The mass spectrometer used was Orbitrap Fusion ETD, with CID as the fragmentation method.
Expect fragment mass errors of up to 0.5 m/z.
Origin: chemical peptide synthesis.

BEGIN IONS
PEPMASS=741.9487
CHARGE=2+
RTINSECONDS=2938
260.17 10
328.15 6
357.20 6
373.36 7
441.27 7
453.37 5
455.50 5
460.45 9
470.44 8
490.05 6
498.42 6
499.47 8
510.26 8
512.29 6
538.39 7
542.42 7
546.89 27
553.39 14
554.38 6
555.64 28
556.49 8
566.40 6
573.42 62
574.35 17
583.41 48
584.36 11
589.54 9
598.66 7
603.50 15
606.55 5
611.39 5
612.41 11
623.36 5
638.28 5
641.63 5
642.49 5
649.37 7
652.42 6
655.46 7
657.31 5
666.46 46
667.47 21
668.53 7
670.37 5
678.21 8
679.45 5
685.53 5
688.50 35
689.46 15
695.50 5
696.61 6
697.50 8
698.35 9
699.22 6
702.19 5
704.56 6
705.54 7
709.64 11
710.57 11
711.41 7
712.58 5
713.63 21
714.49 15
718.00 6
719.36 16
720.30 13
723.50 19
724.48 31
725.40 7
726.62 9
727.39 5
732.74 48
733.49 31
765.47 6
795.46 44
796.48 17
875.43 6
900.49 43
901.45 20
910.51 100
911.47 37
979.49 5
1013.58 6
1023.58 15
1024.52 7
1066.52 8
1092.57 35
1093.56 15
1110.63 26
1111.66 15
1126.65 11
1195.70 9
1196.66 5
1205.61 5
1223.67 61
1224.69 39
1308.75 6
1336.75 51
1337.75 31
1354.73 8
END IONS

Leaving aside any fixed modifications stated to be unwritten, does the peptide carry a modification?
No, none to report.

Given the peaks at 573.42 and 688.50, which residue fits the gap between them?
The residue matching the gap of 115.08 is aspartate (D), residue mass 115.03.

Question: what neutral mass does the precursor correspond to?
1481.883 Da, i.e. (m/z − 1.00728) × 2.

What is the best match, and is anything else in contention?
SLRLIPDDLSLLK
Assignment confidence: 99%

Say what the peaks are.
260.17 y2; 373.36 y3; 460.45 y4; 573.42 y5; 688.50 y6; 900.49 y8; 1013.58 y9; 1126.65 y10; 698.35 y12²⁺; 357.20 b3; 470.44 b4; 583.41 b5; 795.46 b7; 910.51 b8; 1023.58 b9; 1110.63 b10; 1223.67 b11; 612.41 b11²⁺; 1336.75 b12; 670.37 y6-H2O; 453.37 b4-NH3; 566.40 b5-NH3; 1092.57 b10-H2O; 1205.61 b11-H2O; 652.42 a6; 1195.70 a11; 732.74 precursor-H2O²⁺; 574.35 y5 M+1; 584.36 b5 M+1; 689.46 y6 M+1; 796.48 b7 M+1; 901.45 y8 M+1; 911.47 b8 M+1; 1024.52 b9 M+1; 1111.66 b10 M+1; 1224.69 b11 M+1; 1337.75 b12 M+1

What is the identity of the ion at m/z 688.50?
The ion observed at m/z 688.50 is y6. It represents the last 6 residues (DLSLLK), charge 1+.

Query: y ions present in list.
y2, y3, y4, y5, y6, y8, y9, y10 and y12.